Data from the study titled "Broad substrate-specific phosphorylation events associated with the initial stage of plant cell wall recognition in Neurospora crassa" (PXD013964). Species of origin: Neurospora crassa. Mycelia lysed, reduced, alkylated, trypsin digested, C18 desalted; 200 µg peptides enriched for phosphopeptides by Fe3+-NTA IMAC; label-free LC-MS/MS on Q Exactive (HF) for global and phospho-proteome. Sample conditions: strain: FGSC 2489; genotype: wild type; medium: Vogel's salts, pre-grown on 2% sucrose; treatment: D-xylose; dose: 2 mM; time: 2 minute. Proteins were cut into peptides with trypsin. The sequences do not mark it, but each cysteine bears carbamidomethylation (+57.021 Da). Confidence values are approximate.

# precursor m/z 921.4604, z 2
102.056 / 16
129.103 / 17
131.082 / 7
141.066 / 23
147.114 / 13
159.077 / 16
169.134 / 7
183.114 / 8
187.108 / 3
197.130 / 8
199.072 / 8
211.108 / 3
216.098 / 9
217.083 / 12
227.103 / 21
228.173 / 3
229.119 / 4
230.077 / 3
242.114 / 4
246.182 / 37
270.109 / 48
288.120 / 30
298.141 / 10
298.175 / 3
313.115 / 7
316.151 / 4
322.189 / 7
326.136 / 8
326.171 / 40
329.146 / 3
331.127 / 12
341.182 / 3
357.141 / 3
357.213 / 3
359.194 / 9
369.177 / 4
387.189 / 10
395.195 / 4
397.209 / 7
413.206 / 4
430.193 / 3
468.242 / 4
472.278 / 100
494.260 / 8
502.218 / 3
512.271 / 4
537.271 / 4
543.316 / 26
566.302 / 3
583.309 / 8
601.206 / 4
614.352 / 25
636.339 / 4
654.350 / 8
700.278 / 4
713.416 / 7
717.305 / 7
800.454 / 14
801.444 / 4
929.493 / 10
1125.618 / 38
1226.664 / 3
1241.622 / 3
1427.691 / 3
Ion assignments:
mz,ion
147.114,y1
246.182,y2
472.278,y4
543.316,y5
614.352,y6
713.416,y7
800.454,y8
929.493,y9
1125.618,y11
1226.664,y12
159.077,b2
288.120,b3
387.189,b4
502.218,b5
717.305,b7
129.103,y1-H2O
228.173,y2-H2O
357.213,y3-H2O
141.066,b2-H2O
270.109,b3-H2O
369.177,b4-H2O
700.278,b7-NH3
131.082,a2
359.194,a4
169.134,internal PV-CO
187.108,internal SV
197.130,internal PV
199.072,internal SE-H2O
211.108,internal EV-H2O
216.098,internal NT
217.083,internal SE
227.103,internal PE
229.119,internal EV
230.077,internal DN
298.141,internal APE
298.175,internal TPV
313.115,internal DNT-H2O
316.151,internal SEV
326.171,internal PVE
329.146,internal VDN
331.127,internal DNT
397.209,internal APEV
413.206,internal PVES
430.193,internal VDNT
512.271,internal PVESV
583.309,internal PVESVA
102.056,imm E
Call: ASEVDNTPVESVAAPEVK, firm, 99%
Molecular formula: C78H128N20O31
Error: +0.4 ppm
Matched intensity: 89%
Cleavages seen: 14 of 17
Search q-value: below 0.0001
Source protein: Uncharacterized protein (NCU01283, V5IMD1)
Residues: 313-330
Protein's organism: Neurospora crassa
Measured neutral mass: 1840.906 Da
Residues whose order the peaks leave open: A1-S2, P8-V9, P15-E16